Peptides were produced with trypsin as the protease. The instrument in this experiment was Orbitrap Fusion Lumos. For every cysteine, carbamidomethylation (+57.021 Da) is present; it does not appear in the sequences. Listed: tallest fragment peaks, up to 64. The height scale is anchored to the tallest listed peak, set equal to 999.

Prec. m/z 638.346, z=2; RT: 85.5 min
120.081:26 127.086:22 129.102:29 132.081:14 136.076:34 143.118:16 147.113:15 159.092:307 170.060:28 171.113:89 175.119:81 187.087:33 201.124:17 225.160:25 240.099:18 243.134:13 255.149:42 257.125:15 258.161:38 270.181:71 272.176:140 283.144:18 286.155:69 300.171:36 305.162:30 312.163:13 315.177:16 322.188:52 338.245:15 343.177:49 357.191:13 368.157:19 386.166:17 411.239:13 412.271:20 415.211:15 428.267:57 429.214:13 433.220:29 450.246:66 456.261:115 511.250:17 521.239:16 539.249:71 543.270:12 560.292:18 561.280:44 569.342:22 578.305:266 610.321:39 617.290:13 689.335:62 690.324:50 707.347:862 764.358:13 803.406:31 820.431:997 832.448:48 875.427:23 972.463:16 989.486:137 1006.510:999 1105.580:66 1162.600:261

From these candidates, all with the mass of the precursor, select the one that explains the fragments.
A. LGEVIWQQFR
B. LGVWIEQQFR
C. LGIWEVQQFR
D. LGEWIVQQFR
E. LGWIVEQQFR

B.

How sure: 0.99
Annotation: immonium F 120.081, a2 143.118, immonium W 159.092, b2 171.113, y1 175.119, int(IE) 243.134, int(QQ) 257.125, int(VW-28) 258.161, b3 270.181, int(WI-28) 272.176, int(VW) 286.155, int(WI) 300.171, y2-17 305.162, y2 322.188, int(GVW) 343.177, int(EQQ-18) 368.157, int(EQQ) 386.166, a4 428.267, int(WIE) 429.214, y3-17 433.220, y3 450.246, b4 456.261, y4-18 560.292, y4-17 561.280, b5 569.342, y4 578.305, y5-18 689.335, y5-17 690.324, y5 707.347, y6-17 803.406, y6 820.431, y7-17 989.486, y7 1006.510, y8 1105.580, y9 1162.600